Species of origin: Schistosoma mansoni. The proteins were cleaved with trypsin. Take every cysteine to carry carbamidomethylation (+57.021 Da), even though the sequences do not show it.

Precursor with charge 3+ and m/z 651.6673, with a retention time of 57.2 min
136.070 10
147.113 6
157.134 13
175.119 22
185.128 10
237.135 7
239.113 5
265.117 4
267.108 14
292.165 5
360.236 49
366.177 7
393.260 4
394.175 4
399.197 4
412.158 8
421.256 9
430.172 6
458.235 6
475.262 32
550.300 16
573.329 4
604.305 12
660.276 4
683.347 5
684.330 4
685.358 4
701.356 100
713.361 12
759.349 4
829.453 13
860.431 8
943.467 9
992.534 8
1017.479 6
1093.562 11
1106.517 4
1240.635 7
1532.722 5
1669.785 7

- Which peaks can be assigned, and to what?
  y1 +R 175.119, y3 +GK 360.236, y4 +D 475.262, y5 +E 604.305, y6 +P 701.356, y7 +K 829.453, y9 +TY 1093.562, y10 +F 1240.635, y13 +HEY 1669.785, b2 +AL 185.128, b4 +VH 421.256, b5 +E 550.300, b6 +Y 713.361, b7 +F 860.431, y4-NH3 458.235, y6-H2O 683.347, y6-NH3 684.330, b8-H2O 943.467, a2 157.134, a4 393.260, internal VH 237.135, internal HE-CO 239.113, internal TY 265.117, internal HE 267.108, internal YK 292.165, internal VHE 366.177, internal HEY-H2O 412.158, internal HEY 430.172

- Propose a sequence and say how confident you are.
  {"ALVHEYFTYKPEDGKR": "99%"}

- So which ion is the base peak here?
  m/z 701.356 represents y6, namely the last 6 residues (PEDGKR), charge 1+.